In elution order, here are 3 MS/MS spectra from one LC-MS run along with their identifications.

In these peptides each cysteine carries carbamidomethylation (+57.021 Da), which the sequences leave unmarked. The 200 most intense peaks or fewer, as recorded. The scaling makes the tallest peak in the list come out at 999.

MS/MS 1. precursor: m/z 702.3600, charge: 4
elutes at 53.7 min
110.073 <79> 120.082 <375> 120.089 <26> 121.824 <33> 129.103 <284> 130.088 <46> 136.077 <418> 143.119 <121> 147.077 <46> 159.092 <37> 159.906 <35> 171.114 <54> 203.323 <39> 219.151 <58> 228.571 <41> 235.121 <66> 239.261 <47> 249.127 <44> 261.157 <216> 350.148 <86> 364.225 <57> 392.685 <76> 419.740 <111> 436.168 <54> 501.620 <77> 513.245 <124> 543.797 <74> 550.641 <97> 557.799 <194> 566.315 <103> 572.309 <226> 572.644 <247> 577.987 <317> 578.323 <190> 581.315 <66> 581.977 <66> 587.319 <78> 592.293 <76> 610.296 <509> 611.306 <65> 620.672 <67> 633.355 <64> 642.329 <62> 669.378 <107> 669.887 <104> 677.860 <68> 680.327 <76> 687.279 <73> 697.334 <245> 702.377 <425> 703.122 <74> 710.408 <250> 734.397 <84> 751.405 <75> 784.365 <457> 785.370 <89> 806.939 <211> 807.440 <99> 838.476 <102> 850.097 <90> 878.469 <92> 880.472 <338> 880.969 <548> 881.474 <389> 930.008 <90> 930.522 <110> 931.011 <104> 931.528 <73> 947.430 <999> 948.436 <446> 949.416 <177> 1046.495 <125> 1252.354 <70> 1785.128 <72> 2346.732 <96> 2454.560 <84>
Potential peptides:
1) GIFRVHQFEKIEQFVYSSPHDNK with an M+1 precursor, probable
Explained intensity: 65%
Backbone bonds with an ion: 12 of 22
Organism: Homo sapiens
Identified fragments: immonium H 110.07, immonium F 120.08, y1-H2O 129.10, y1-NH3 130.09, immonium Y 136.08, a2 143.12, b2 171.11, internal PH 235.12, y2 261.16, internal PHD 350.15, y7^2 392.69, b7^2 419.74, y4 513.25, b9^2 557.80, b14^3 587.32, y5-H2O 592.29, y5 610.30, b11-H2O^2 669.38, y6 697.33, b6 710.41, b12-NH3^2 734.40, y7 784.37, y7+i 785.37, b13^2 806.94, b13^2+i 807.44, b7 838.48, b14^2 880.47, b14^2+i 880.97, b14^2+2i 881.47, b15^2 930.01, y8 947.43, y8+i 948.44, y9 1046.50

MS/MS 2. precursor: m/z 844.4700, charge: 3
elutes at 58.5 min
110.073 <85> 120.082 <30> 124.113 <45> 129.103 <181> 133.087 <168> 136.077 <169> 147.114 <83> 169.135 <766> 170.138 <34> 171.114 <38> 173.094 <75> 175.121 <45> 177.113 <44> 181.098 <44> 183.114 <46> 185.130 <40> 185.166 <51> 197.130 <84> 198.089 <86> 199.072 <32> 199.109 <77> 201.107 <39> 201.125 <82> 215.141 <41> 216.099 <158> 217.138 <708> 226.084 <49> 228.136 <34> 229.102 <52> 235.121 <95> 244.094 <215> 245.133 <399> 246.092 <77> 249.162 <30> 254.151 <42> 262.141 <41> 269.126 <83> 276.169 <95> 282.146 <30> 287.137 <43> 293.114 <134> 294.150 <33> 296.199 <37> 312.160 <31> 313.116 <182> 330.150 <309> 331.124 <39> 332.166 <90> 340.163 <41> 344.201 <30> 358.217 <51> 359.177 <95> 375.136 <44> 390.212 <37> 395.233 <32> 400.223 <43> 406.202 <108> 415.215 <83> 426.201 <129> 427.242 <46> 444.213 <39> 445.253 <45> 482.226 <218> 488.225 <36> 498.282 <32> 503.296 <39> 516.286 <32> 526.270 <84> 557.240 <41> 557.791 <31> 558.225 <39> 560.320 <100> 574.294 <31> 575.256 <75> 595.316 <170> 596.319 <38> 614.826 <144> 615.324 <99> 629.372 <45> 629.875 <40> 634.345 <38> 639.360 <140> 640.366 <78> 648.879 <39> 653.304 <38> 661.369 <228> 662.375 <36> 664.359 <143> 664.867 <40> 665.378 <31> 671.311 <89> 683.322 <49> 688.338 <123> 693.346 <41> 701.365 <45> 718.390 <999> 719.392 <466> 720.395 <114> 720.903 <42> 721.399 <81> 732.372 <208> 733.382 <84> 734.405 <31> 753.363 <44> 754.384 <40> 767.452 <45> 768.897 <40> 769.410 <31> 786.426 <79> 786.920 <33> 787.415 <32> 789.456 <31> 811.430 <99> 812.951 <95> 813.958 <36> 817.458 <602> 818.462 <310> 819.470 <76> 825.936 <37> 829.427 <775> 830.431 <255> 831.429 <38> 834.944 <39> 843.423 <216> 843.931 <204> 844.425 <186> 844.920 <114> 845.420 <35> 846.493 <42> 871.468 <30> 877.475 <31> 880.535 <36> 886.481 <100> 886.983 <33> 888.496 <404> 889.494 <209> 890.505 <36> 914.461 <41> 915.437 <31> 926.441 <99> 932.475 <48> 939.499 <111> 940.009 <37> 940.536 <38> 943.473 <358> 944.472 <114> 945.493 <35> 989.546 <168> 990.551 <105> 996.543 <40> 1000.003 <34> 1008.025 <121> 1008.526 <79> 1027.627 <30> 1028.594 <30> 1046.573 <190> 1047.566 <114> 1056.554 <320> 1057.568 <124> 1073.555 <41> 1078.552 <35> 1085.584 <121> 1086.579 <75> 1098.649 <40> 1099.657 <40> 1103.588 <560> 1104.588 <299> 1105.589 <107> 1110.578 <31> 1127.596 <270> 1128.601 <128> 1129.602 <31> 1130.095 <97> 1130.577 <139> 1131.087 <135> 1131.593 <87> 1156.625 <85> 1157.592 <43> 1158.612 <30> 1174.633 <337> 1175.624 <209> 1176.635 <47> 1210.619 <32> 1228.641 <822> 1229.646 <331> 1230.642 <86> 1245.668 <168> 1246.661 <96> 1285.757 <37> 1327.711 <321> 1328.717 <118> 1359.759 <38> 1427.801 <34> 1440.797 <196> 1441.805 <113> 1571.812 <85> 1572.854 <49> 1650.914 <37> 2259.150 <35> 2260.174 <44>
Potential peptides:
1) IKAAMPRIYELAAGGTAVGTGLNTR, confident
Error: +7.6 ppm
Explained intensity: 37%
Backbone bonds with an ion: 15 of 24
Organism: Homo sapiens
Identified fragments: immonium Y 136.08, y1 175.12, internal GGT-H2O 198.09, internal GGT 216.10, internal AVG 228.14, y2 276.17, internal AGGT 287.14, b3-NH3 296.20, y3 390.21, y8-H2O^2 400.22, internal IYE 406.20, b5-NH3 498.28, y4 503.30, y5 560.32, y14-NH3^2 614.83, y14-NH3^2+i 615.32, y6 661.37, y6+i 662.38, y7-NH3 701.37, y7 718.39, y7+i 719.39, y7+2i 720.40, y7+3i 721.40, y8 817.46, y8+i 818.46, y8+2i 819.47, y17^2 825.94, y9-NH3 871.47, y9 888.50, y9+i 889.49, y9+2i 890.51, y10 989.55, y10+i 990.55, y11 1046.57, y12-H2O 1085.58, y12-H2O+i 1086.58, y12 1103.59, y12+i 1104.59, y12+2i 1105.59, b10-NH3 1156.63, y13-NH3 1157.59, y13 1174.63, y14-NH3 1228.64, y14-NH3+i 1229.65, y14-NH3+2i 1230.64, y14 1245.67, y14+i 1246.66

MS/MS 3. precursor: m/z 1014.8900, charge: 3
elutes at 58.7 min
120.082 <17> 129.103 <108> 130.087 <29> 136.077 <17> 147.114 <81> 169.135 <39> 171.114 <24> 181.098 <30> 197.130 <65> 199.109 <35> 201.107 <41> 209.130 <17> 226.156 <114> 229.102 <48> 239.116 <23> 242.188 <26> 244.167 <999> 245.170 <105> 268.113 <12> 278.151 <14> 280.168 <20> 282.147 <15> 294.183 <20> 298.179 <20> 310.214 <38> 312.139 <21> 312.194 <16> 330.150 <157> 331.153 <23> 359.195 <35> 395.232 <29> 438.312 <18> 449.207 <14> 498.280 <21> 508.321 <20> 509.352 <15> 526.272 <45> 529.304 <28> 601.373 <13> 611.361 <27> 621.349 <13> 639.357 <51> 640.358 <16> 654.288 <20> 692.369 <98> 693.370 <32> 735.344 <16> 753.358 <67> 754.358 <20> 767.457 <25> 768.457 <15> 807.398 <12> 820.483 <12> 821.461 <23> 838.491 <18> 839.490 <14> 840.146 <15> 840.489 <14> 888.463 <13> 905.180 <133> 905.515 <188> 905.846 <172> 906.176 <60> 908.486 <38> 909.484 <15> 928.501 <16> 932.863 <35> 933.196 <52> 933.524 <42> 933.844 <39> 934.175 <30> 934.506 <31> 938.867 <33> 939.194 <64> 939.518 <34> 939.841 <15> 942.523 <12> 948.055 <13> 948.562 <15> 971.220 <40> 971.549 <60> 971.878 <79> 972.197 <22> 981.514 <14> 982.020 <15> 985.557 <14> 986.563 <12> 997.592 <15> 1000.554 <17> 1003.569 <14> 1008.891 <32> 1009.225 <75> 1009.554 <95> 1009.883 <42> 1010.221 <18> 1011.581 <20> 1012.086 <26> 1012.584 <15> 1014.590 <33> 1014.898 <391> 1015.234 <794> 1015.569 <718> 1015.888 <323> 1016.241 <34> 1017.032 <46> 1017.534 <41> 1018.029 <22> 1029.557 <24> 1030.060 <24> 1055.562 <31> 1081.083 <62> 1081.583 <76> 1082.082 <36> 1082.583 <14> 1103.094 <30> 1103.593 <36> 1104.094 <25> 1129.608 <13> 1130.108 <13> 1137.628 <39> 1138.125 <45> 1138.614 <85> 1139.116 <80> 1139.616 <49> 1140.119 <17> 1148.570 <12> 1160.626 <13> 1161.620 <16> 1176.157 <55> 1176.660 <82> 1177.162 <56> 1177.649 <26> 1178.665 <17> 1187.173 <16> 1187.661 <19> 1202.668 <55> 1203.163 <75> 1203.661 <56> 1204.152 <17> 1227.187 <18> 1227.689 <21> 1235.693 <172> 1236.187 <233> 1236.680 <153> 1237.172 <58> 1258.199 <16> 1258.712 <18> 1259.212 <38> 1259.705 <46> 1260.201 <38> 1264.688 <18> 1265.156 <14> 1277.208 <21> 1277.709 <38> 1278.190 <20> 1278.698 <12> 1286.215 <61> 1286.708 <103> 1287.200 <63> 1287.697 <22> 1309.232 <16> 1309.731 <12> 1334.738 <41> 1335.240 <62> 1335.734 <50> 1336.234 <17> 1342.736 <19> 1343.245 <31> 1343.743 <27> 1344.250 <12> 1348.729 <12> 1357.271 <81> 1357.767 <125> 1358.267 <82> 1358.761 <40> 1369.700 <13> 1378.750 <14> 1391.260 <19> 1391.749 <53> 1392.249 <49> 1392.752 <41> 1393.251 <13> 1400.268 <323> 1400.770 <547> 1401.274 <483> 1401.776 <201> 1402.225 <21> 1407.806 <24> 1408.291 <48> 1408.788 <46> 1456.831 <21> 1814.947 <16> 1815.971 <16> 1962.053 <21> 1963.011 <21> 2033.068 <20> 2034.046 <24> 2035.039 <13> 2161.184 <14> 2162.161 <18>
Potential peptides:
1) MPTPVIKAFGILKRAAAEVNQDYGLDPK, probable
Error: +3.6 ppm
Explained intensity: 75%
Backbone bonds with an ion: 17 of 27
Organism: Homo sapiens
Identified fragments: immonium F 120.08, y1-H2O 129.10, y1-NH3 130.09, immonium Y 136.08, y1 147.11, internal PV-CO 169.14, internal GI 171.11, internal PT-H2O 181.10, internal PV 197.13, internal PT 199.11, a2 201.11, y2-H2O 226.16, b2 229.10, internal IK 242.19, y2 244.17, y2+i 245.17, internal TPV-H2O 280.17, internal TPV 298.18, internal PVI 310.21, b3-H2O 312.14, b3 330.15, b3+i 331.15, y3 359.20, internal PTPV 395.23, internal PVIK 438.31, internal DYGL 449.21, a5 498.28, internal PTPVI 508.32, internal PVIKA 509.35, b5 526.27, y5 529.30, a6 611.36, b6-H2O 621.35, b6 639.36, b6+i 640.36, y6 692.37, y6+i 693.37, b7 767.46, b7+i 768.46, y7 807.40, b8-H2O 820.48, b8-NH3 821.46, b8 838.49, b8+i 839.49, b8+2i 840.49, y25^3 905.18, y25^3+i 905.52, y25^3+2i 905.85, y25^3+3i 906.18, y26^3 938.87, y26^3+i 939.19, b18^2 948.06, b18^2+i 948.56, y27^3 971.22, y27^3+i 971.55, y27^3+2i 971.88, b9 985.56, b9+i 986.56, b19^2 997.59, prec-H2O^3 1008.89, prec-NH3^3 1009.23, prec-NH3^3+i 1009.55, prec-NH3^3+2i 1009.88, prec-NH3^3+3i 1010.22, prec^3 1014.90, prec^3+i 1015.23, prec^3+2i 1015.57, y19^2 1029.56, y19^2+i 1030.06, y20^2 1103.09, y20^2+i 1103.59, y20^2+2i 1104.09, y21-H2O^2 1129.61, y21-H2O^2+i 1130.11, y21^2 1138.61, y21^2+i 1139.12, y21^2+2i 1139.62, y21^2+3i 1140.12, y10 1148.57, b22^2 1176.16, b22^2+i 1176.66, b22^2+2i 1177.16, y22^2 1202.67, y22^2+i 1203.16, y22^2+2i 1203.66, y22^2+3i 1204.15, y23^2 1259.21, y23^2+i 1259.71, y23^2+2i 1260.20, b24-H2O^2 1277.21, b24-H2O^2+i 1277.71, b24^2 1286.22, b24^2+i 1286.71, b24^2+2i 1287.20, b24^2+3i 1287.70, b25^2 1342.74, b25^2+i 1343.25, b25^2+2i 1343.74, b25^2+3i 1344.25, y25^2 1357.27, y25^2+i 1357.77, y25^2+2i 1358.27, y25^2+3i 1358.76, b26-H2O^2 1391.26, b26-NH3^2 1391.75, b26-NH3^2+i 1392.25, b26-NH3^2+2i 1392.75, b26-NH3^2+3i 1393.25, b26^2 1400.27, b26^2+i 1400.77, b26^2+2i 1401.27, b26^2+3i 1401.78, y26^2 1407.81

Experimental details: The origin of the sample is Homo sapiens. Enzymatic digestion was performed using trypsin. How were the ions fragmented? By HCD.